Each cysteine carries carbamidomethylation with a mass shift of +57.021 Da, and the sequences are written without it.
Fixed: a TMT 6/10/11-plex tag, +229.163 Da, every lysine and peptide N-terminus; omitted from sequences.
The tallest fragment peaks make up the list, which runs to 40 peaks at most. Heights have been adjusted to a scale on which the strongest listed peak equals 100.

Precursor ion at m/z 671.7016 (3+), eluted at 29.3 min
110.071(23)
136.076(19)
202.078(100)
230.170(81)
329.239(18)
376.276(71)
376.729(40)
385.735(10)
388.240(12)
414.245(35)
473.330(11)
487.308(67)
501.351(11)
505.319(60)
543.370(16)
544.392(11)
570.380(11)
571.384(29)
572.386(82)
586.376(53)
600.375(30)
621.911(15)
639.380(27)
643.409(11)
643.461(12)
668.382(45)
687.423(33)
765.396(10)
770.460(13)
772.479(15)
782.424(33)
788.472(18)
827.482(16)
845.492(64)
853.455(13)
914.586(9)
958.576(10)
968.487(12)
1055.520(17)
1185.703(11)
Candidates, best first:
#1 SAVVTTGLSDANYEK, 99%
Molecular formula: C82[13C]8H147N19[15N]2O30
Neutral mass: 2012.083 Da
Peak labels:
| m/z | ion |
|---|---|
| 376.276 | y1 |
| 505.319 | y2 |
| 668.382 | y3 |
| 782.424 | y4 |
| 853.455 | y5 |
| 968.487 | y6 |
| 1055.520 | y7 |
| 388.240 | b2 |
| 487.308 | b3 |
| 586.376 | b4 |
| 687.423 | b5 |
| 788.472 | b6 |
| 845.492 | b7 |
| 958.576 | b8 |
| 765.396 | y4-NH3 |
| 770.460 | b6-H2O |
| 827.482 | b7-H2O |
| 136.076 | immonium Y |
| 230.170 | tag ion |

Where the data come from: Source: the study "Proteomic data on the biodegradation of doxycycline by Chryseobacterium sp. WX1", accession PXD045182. The sample was sourced from Chryseobacterium sp. P567. Experimental condition: strain: WX1; material: cells; time: 24 h; medium: doxycycline degradation medium. The proteins underwent trypsin digestion. Instrument: Orbitrap Exploris 480, HCD.